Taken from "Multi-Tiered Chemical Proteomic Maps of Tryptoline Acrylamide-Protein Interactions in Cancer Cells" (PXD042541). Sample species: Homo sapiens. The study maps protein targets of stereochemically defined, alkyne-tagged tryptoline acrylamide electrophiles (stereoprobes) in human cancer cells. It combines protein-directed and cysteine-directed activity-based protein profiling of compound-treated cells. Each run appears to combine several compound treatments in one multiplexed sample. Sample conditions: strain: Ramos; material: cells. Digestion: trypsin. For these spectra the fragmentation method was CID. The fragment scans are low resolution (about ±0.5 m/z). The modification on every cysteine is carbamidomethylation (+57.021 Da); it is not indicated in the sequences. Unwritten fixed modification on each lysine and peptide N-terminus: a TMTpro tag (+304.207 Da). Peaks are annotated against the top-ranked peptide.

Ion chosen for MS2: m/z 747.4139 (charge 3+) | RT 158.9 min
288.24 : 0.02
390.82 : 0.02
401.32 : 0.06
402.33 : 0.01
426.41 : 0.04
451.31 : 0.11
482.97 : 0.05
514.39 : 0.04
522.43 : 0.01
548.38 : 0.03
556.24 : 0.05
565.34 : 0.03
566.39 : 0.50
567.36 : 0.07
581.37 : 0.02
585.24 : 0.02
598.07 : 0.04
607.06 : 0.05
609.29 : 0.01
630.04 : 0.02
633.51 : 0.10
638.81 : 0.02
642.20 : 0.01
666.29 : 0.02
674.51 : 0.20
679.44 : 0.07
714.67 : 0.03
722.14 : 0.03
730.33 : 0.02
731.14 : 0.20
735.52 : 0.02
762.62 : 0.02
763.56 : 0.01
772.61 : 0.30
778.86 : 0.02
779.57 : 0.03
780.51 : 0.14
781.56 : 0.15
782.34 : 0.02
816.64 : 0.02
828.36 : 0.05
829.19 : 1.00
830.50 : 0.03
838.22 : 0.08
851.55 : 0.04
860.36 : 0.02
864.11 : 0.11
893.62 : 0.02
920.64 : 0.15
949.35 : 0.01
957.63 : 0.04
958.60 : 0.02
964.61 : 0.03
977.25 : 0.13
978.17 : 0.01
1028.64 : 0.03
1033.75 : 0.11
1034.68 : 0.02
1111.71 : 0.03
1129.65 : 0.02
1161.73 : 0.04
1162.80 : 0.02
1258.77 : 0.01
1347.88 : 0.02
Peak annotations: {"401.32": "y3", "402.33": "y3+i", "514.39": "y4", "565.34": "y10(2+)", "566.39": "a3", "598.07": "b9-H2O(2+)", "607.06": "b9(2+)", "633.51": "b10-H2O(2+) or b4-H2O", "638.81": "y11(2+)", "714.67": "y6", "722.14": "y13-H2O(2+)", "731.14": "y13(2+)", "780.51": "b5", "851.55": "b6", "864.11": "b14(2+)", "920.64": "b15(2+)", "957.63": "y8", "958.60": "y8+i", "964.61": "b7", "977.25": "b16(2+)", "1028.64": "y9", "1033.75": "b17(2+)", "1111.71": "b8", "1129.65": "y10"}
Candidate peptides: {"AAFGEALFTAQDEALLLR": "confident"}
Formula: C96[13C]7H163N23[15N]2O30
Monoisotopic mass: 2239.2173 Da
Precursor mass error: +1.1 ppm
Share of listed intensity explained: 43%
Backbone bonds with an ion: 11 of 17
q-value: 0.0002
Measured neutral mass: 2239.220 Da
Order not shown by the fragments: A1-E5, Q11-D12, E13-A14